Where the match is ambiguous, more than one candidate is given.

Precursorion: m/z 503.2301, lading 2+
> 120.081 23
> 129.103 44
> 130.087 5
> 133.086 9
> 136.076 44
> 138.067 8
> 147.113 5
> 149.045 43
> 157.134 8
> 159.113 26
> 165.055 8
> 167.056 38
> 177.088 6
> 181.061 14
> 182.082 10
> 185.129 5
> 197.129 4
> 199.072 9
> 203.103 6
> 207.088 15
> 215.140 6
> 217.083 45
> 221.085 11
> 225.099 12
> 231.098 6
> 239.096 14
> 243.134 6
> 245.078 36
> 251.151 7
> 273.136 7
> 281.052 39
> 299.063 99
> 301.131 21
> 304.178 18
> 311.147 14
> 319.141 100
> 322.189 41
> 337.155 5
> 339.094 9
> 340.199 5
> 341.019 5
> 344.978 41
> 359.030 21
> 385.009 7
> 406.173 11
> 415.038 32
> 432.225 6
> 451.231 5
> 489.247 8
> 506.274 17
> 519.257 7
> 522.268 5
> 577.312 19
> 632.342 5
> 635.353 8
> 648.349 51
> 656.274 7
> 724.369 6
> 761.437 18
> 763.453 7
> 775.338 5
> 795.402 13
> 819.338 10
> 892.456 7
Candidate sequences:
- DEELISHY (prob. 0.99)
Precursor error: +0.6 ppm
Share of listed intensity explained: 24%
Bonds covered: 6 of 7
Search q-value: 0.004
Protein: Ubiquitin carboxyl-terminal hydrolase 25 (USP25, Q9UHP3)
Location: 920-927
Organism: Homo sapiens
Order not fixed by the main ion series: D1-E2
Peak labels: y1 +Y (182.082) | y2 +H (319.141) | y3 +S (406.173) | y4 +I (519.257) | y5 +L (632.342) | b2 +DE (245.078) | y2-18 (301.131) | a2 (217.083) | Imm-Y (136.076)

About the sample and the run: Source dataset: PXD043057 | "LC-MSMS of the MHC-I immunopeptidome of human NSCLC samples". Sample origin: Homo sapiens. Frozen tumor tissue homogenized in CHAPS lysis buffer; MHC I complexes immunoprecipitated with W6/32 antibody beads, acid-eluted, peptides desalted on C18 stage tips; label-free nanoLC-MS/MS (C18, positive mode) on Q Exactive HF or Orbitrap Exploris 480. Prep note: protease digestion skipped.